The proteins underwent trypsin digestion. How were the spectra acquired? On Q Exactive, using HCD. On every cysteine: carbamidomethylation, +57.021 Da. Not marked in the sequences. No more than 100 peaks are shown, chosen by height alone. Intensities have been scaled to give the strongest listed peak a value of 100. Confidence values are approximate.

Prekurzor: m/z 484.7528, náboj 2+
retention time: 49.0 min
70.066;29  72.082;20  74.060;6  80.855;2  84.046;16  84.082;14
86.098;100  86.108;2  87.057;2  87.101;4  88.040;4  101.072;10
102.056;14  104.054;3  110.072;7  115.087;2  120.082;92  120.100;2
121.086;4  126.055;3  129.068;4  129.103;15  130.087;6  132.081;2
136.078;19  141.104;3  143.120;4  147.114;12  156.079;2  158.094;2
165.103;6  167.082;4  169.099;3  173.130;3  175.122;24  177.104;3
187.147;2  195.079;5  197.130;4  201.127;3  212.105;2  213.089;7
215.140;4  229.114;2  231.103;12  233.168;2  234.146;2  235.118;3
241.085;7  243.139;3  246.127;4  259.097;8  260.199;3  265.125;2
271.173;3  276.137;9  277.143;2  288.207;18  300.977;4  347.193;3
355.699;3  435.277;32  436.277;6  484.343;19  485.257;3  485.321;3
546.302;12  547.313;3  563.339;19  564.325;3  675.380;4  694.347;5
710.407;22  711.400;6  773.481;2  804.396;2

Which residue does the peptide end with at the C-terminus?
Arginine [R].

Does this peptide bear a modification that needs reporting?
Modifications to report: none.

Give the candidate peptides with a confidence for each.
EEFQFLR
Est. probability: 98%

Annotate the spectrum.
  84.046 imm. E-H2O
  86.098 imm. L/I
  87.101 imm. L/I 13C
  101.072 imm. Q
  102.056 a(1)
  120.082 imm. F
  121.086 imm. F 13C
  158.094 y(1)-NH3
  175.122 y(1)
  231.103 a(2)
  241.085 b(2)-H2O
  259.097 b(2)
  276.137 internal-FQ
  277.143 internal-FQ 13C
  288.207 y(2)
  347.193 y(5)-NH3^2+
  435.277 y(3)
  436.277 y(3) 13C
  546.302 y(4)-NH3
  563.339 y(4)
  710.407 y(5)